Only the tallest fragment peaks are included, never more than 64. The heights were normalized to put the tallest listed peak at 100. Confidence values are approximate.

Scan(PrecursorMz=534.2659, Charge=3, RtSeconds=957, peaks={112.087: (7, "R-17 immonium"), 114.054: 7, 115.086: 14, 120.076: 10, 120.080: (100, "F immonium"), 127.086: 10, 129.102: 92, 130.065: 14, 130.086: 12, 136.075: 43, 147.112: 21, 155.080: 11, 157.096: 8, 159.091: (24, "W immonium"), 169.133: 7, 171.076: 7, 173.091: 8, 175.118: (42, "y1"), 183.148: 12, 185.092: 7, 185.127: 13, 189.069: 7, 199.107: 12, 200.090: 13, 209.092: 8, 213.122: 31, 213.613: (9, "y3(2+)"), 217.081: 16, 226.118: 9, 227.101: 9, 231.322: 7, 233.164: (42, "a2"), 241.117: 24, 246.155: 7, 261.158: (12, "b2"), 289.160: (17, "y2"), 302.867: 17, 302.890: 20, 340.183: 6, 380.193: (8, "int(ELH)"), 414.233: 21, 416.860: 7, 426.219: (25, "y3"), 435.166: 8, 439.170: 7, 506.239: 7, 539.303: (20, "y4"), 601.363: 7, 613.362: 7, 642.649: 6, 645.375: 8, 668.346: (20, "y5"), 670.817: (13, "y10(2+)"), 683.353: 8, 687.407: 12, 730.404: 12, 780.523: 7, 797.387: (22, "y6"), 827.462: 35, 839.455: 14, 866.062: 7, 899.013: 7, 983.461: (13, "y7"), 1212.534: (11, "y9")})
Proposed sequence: FIKDNWEELHNR - 99%
Modifications: none; Molecular formula: C72H105N21O21; Intensity explained: 37%; Neutral mass: 1599.776 Da

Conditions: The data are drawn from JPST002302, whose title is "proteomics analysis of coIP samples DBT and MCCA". The biological source of the sample is Mus musculus. Conditions of this sample: genotype: wild type; treatment: anti-DBT antibody pull-down. Enzyme: trypsin. Setup: Q Exactive, HCD.